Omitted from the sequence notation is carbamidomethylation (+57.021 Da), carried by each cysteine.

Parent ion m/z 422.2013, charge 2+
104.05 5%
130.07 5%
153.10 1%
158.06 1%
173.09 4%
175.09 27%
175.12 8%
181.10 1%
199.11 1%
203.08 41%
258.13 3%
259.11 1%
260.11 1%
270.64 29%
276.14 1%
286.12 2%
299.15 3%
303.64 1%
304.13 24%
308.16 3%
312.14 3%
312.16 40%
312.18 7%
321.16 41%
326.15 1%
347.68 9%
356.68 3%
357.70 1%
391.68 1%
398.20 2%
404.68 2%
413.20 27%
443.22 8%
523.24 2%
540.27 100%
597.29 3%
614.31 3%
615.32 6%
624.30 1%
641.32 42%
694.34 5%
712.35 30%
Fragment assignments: 175.12 = y1 +R, 312.18 = y2 +H, 443.22 = y3 +M, 540.27 = y4 +P, 270.64 = y4(2+), 641.32 = y5 +T, 321.16 = y5(2+), 712.35 = y6 +A, 356.68 = y6(2+), 203.08 = b2 +MA, 304.13 = b3 +T, 523.24 = y4-NH3, 624.30 = y5-NH3, 312.16 = y5-H2O(2+), 694.34 = y6-H2O, 347.68 = y6-H2O(2+), 286.12 = b3-H2O, 175.09 = a2, 276.14 = a3, 413.20 = parent-H2O(2+), 173.09 = internal AT, 181.10 = internal TP-H2O, 199.11 = internal TP, 104.05 = imm(M)
Leading candidate: MATPMHR
How sure: very strong, 99%
Molecular formula: C34H58N12O9S2
Theoretical neutral mass: 842.3891 Da
Matched intensity: 92%
Cleavages seen: 6 of 6
Neutral mass: 842.388 Da
Residues whose order the peaks leave open: none

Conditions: Tandem mass spectra were obtained by HCD. Material: synthetic peptides.